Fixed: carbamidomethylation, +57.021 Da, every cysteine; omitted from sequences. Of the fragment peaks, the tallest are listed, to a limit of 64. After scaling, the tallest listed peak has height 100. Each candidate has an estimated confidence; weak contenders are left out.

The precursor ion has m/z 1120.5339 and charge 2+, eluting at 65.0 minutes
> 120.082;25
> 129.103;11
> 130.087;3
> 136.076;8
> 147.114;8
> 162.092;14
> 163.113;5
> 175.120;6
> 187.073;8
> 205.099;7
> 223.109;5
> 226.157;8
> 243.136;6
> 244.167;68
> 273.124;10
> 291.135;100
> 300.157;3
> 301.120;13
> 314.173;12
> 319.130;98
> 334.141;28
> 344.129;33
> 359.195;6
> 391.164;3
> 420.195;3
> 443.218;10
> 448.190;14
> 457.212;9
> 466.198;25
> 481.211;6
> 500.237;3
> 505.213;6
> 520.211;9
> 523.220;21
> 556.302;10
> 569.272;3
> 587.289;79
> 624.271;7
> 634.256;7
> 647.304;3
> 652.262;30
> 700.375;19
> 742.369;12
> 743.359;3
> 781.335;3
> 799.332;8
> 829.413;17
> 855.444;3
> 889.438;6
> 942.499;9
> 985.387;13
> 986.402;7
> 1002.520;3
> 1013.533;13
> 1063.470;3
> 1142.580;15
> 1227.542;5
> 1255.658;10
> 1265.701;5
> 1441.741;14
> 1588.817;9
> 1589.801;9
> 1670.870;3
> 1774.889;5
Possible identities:
1. (+26.02)-EYFGEFGEIEAIELPMDPK	85%
Modified residues: an acetaldehyde adduct on the N-terminus
Calculated mass: 2239.0395 Da
Error: +6.1 ppm
Share of listed intensity explained: 86%
Protein match: Heterogeneous nuclear ribonucleoprotein A/B (HNRNPAB, Q99729)
Taxon: Homo sapiens
Neutral mass: 2239.053 Da
Stretches of unproven order: E1-Y2, G7-E8, P15-M16
Assigned peaks: immonium F = 120.082, y(1)-H2O = 129.103, y(1)-NH3 = 130.087, immonium Y = 136.076, y(1) = 147.114, internal GE = 187.073, internal FG = 205.099, y(2)-H2O = 226.157, internal EI = 243.136, y(2) = 244.167, a(2) = 291.135, internal GEI = 300.157, b(2)-H2O = 301.120, internal IEA = 314.173, b(2) = 319.130, internal FGE = 334.141, internal PMD = 344.129, y(3) = 359.195, internal GEFG = 391.164, internal EIEA = 443.218, b(3)-H2O = 448.190, internal LPMD = 457.212, b(3) = 466.198, internal FGEF = 481.211, b(4)-H2O = 505.213, b(4) = 523.220, y(5)-H2O = 569.272, y(5) = 587.289, a(5) = 624.271, b(5)-H2O = 634.256, b(5) = 652.262, y(6) = 700.375, b(6) = 799.332, y(7) = 829.413, y(8) = 942.499, b(8) = 985.387, y(9) = 1013.533, y(10) = 1142.580, b(10) = 1227.542, y(11) = 1255.658, y(13) = 1441.741, y(14) = 1588.817

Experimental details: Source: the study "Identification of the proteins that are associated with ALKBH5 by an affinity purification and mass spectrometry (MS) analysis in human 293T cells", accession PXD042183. The analysed material came from Homo sapiens. Sample conditions: strain: HEK293T; material: nuclear extract; genotype: overexpression of HA-tagged ALKBH5; treatment: anti-HA affinity purification (bait HA-ALKBH5); medium: DMEM with 10% fetal bovine serum; extract: anti-HA immunoprecipitate, in-gel. Digested with trypsin. Note that the data were acquired on Q Exactive with HCD fragmentation.